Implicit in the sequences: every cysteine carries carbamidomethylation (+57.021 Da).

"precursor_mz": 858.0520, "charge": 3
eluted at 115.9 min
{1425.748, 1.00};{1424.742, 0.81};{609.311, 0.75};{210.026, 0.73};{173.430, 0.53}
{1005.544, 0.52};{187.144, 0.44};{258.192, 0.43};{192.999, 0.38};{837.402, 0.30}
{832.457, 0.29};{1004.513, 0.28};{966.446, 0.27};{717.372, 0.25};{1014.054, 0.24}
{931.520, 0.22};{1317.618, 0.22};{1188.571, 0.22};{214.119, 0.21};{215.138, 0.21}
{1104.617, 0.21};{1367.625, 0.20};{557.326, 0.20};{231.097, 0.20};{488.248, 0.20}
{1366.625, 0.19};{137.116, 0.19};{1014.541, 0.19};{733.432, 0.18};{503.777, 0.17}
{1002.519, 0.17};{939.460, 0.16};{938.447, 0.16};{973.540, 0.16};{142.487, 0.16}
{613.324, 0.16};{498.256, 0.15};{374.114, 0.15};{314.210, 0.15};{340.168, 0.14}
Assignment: R[Label:13C(6)]PDYAPMESSDEEDEEFQFIK[Label:2H(4)]
Certainty: probable
Formula: C105[13C]6H156[2H]4N26O42S
Calculated monoisotopic mass: 2571.1357 Da
Explained intensity: 16%
Bond coverage: 5 of 20
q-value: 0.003
Organism: Homo sapiens
Neutral mass: 2571.134 Da
Stretches of unproven order: R1-A5, P6-M7, S9-D11, E13-K21
Labelled peaks:
{1425.748, 1.00} = ?;{1424.742, 0.81} = ?;{609.311, 0.75} = b5;{210.026, 0.73} = ?;{173.430, 0.53} = ?
{1005.544, 0.52} = ?;{187.144, 0.44} = ?;{258.192, 0.43} = ?;{192.999, 0.38} = ?;{837.402, 0.30} = b7
{832.457, 0.29} = ?;{1004.513, 0.28} = ?;{966.446, 0.27} = b8;{717.372, 0.25} = ?;{1014.054, 0.24} = ?
{931.520, 0.22} = ?;{1317.618, 0.22} = y10;{1188.571, 0.22} = y9;{214.119, 0.21} = ?;{215.138, 0.21} = ?
{1104.617, 0.21} = ?;{1367.625, 0.20} = ?;{557.326, 0.20} = ?;{231.097, 0.20} = ?;{488.248, 0.20} = ?
{1366.625, 0.19} = ?;{137.116, 0.19} = ?;{1014.541, 0.19} = ?;{733.432, 0.18} = ?;{503.777, 0.17} = ?
{1002.519, 0.17} = ?;{939.460, 0.16} = ?;{938.447, 0.16} = a8;{973.540, 0.16} = ?;{142.487, 0.16} = ?
{613.324, 0.16} = ?;{498.256, 0.15} = ?;{374.114, 0.15} = ?;{314.210, 0.15} = ?;{340.168, 0.14} = ?

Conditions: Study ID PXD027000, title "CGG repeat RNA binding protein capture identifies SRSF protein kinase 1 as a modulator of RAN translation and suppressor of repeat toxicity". Sample from Homo sapiens. Conditions of this sample: strain: HEK293T; material: cells; extract: FLAG pull-down of PP7-tagged RNA. Enzyme: trypsin. Note that the data were acquired on Orbitrap Fusion with HCD fragmentation.